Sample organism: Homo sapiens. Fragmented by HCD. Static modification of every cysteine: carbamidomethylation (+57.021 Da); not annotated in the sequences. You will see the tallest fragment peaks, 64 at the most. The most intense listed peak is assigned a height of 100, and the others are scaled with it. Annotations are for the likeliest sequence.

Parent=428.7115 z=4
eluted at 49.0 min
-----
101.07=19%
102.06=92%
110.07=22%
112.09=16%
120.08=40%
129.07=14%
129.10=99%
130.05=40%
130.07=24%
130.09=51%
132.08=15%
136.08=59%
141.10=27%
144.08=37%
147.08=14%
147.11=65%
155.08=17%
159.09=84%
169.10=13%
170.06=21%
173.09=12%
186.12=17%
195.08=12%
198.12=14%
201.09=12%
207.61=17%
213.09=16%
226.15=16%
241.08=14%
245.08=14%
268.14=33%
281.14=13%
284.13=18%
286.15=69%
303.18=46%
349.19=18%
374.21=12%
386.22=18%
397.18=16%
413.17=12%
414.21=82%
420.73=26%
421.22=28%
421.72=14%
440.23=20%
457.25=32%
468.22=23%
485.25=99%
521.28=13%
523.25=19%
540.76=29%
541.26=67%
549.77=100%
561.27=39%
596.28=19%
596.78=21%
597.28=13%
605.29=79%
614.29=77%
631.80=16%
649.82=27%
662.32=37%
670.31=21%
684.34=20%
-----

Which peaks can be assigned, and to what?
{"549.77": "y8^2", "485.25": "b4", "102.06": "imm(E)", "414.21": "b3", "605.29": "y9-18^2", "614.29": "b5", "286.15": "b2", "541.26": "y8-17^2", "136.08": "imm(Y)", "120.08": "imm(F)", "130.05": "y1-17", "268.14": "b2-18", "457.25": "a4", "540.76": "y8-18^2", "649.82": "y10^2", "420.73": "y6^2", "468.22": "b4-17", "684.34": "y5", "596.28": "int(ERYF)", "101.07": "imm(Q)", "386.22": "a3", "207.61": "b3^2", "112.09": "imm(R-17)", "397.18": "b3-17", "129.07": "y1-18", "147.08": "y1", "521.28": "y4", "201.09": "y2-17", "374.21": "y3"}

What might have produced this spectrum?
REQAEEERYFRAQ
Match confidence: 0.99

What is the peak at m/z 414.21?
m/z 414.21 represents b3, namely the first 3 residues (REQ), charge 1+.

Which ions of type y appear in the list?
y1, y3, y4, y5, y6, y8 and y10.